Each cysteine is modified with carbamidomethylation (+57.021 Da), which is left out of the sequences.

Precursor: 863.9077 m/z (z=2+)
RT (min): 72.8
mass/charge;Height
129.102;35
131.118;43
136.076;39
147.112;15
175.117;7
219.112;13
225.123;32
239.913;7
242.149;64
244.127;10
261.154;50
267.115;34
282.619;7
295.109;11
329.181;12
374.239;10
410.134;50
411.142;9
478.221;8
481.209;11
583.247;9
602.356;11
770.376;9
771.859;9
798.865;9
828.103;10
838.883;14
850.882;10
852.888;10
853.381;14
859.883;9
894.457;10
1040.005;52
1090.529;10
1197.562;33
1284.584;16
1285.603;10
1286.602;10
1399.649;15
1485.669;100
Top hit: LQSNSDSTYEDLINK
Confidence: 99%
Modifications: none
Monoisotopic mass: 1725.8057 Da
Precursor error: -2.8 ppm
Intensity explained: 52%
Taxon: Homo sapiens
Precursor neutral mass: 1725.801 Da
Stretches of unproven order: L1-Q2, D6-T8, Y9-E10, D11-L12
What each peak is: 1485.669 (y13); 242.149 (b2); 261.154 (y2); 136.076 (Imm-Y); 129.102 (y1-H2O); 1197.562 (y10); 225.123 (b2-NH3); 1284.584 (y11); 147.112 (y1); 329.181 (b3); 602.356 (y5); 374.239 (y3); 244.127 (y2-NH3); 894.457 (y7)

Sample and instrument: The material is from Homo sapiens. Sample conditions: strain: K562; treatment: none (nuclear proteome); extract: nuclear extract, FASP digest; method: label-free, SAX fractionation; fraction: SAX pH 5. Acquired with HCD fragmentation.